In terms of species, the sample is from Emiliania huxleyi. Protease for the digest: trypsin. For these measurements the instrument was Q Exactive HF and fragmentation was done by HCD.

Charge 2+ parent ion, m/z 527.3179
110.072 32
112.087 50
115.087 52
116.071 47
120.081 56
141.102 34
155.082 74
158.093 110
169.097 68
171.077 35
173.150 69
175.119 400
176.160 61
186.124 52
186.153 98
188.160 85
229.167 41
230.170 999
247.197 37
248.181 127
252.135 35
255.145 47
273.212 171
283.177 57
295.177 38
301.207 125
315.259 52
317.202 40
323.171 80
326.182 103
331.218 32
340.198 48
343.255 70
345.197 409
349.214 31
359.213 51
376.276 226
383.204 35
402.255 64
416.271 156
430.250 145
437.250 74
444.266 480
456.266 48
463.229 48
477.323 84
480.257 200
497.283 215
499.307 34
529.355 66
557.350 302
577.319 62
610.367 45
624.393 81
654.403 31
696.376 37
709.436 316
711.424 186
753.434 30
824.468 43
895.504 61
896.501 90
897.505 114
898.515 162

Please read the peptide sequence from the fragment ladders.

Charge 2+ and m/z 527.3179 put the neutral mass of the precursor at 1052.621 Da.

The y series goes from the C-terminus, and its starting value is water plus a proton (19.018):
y1 175.119: +156.101 = R
y? 497.283: +322.164 = a gap that this step does not resolve
y? 610.367: +113.084 = L/I
y? 709.436: +99.069 = V
The whole peptide (MH+) lies 344.19 above the last y ion, matching D with the terminal +229.16

The b ladder begins at 1.007 (a proton) and is read from the N-terminus:
b1 345.197: +344.190 = D with the terminal +229.16
b2 444.266: +99.069 = V
b3 557.350: +113.084 = L/I
b4 654.403: +97.053 = P
b5 711.424: +57.021 = G
From the last b ion to the whole peptide (MH+ - H2O): 324.19 = a gap that this step does not resolve

Across the two ladders, b 711.424 to the complement of y 175.119: 168.09 = tentatively A + P, order unknown

Sequence with mass gaps: [+229.1629]-DVLPG[gap 168.09]R. Leu and Ile weigh the same, so both are written L.

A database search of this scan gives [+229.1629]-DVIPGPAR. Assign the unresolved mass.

168.09: PA, 168.090 by calculation
The peptide's calculated mass is 1052.618 Da.

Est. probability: 0.99
Interpreted peaks:
* 112.087 = imm R-17
* 141.102 = PA-28 internal
* 155.082 = PG internal
* 158.093 = y1-17
* 169.097 = PA internal
* 175.119 = y1
* 230.170 = cleaved tag
* 252.135 = PGP internal
* 317.202 = a1
* 323.171 = PGPA internal
* 326.182 = y3-17
* 345.197 = b1
* 383.204 = y4-17
* 416.271 = a2
* 444.266 = b2
* 480.257 = y5-17
* 497.283 = y5
* 529.355 = a3
* 557.350 = b3
* 610.367 = y6
* 654.403 = b4
* 709.436 = y7
* 711.424 = b5